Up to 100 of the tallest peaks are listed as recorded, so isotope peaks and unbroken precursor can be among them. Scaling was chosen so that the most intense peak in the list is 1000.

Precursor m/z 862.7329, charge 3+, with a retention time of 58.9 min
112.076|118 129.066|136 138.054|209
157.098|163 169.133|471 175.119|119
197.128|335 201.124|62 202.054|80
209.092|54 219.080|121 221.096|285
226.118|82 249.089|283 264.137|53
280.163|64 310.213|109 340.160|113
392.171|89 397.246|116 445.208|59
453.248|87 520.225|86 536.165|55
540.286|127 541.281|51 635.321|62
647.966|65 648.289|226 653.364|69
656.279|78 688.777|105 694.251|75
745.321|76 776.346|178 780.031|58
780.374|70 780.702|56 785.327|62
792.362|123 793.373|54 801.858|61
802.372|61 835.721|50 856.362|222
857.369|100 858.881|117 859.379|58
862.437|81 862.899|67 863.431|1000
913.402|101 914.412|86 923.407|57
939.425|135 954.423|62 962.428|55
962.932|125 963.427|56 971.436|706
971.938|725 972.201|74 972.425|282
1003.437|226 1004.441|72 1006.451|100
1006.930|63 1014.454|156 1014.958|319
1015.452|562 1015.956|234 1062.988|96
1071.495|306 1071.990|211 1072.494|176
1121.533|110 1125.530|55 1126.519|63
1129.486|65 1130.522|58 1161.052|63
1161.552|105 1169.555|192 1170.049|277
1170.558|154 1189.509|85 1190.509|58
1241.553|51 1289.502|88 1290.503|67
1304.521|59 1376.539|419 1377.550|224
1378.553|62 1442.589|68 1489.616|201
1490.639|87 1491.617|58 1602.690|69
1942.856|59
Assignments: 971.94 y16++ 13C | 971.44 y16++ | 1015.45 y17++ 13C | 169.13 int(PV-CO) | 1376.54 y11+ | 197.13 int(PV) | 1014.96 y17++ | 1071.50 y18++ | 221.10 a2+ | 249.09 b2+ | 1170.05 y20++ 13C | 1015.96 y17++ 13C2 | 648.29 y5+ | 1377.55 y11+ 13C | 1071.99 y18++ 13C | 1489.62 y12+ | 1169.56 y20++ | 776.35 y6+ | 1072.49 y18++ 13C2 | 1014.45 y8+ | 1170.56 y20++ 13C2 | 540.29 b5-H2O+ | 962.93 y16-NH3++ | 175.12 y1+ | 858.88 y14++ | 397.25 int(PVLS) | 340.16 int(PQN) | 310.21 int(PVL) | 688.78 y11++ | 1161.55 y20-NH3++ 13C | 913.40 y7+ | 1006.45 y17-NH3++ | 1062.99 y18-NH3++ | 392.17 y3+ | 1289.50 y10+ | 453.25 int(PQNL) | 520.23 y4+ | 914.41 y7+ 13C | 226.12 int(PQ) | 745.32 y12++ | 653.36 int(PQNLLS) | 1602.69 y13+ | 1290.50 y10+ 13C | 1129.49 y9+ | 1161.05 y20-NH3++ | 1126.52 b20++ | 201.12 int(LS) | 1378.55 y11+ 13C2 | 801.86 y13++ | 445.21 b4+ | 859.38 y14++ 13C | 963.43 y16-NH3++ 13C | 962.43 y16-H2O++
Top candidate: M[Oxidation]TPVLSPQNLLSC[Carbamidomethyl]DTHQQQGC[Carbamidomethyl]R
Certainty: high, 99%
Other candidates: none in contention
Elemental formula: C104H172N34O37S3
Theoretical neutral mass: 2585.1785 Da
Mass error: -0.6 ppm
Intensity explained: 65%
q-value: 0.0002
Protein match: Tubulointerstitial nephritis antigen-like (TINAGL1, Q9GZM7)
Protein positions: 250-271
Species: Homo sapiens
Observed mass: 2585.177 Da
Specificity: one end was not made by the enzyme

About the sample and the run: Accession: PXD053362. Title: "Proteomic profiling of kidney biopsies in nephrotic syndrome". Taxonomy: Homo sapiens. The sample: material: laser-microdissected kidney biopsy tissue (FFPE); clinical group: idiopathic nephrotic syndrome. Peptides were produced with trypsin as the protease. Instrument: Orbitrap Exploris 480; fragmentation: HCD.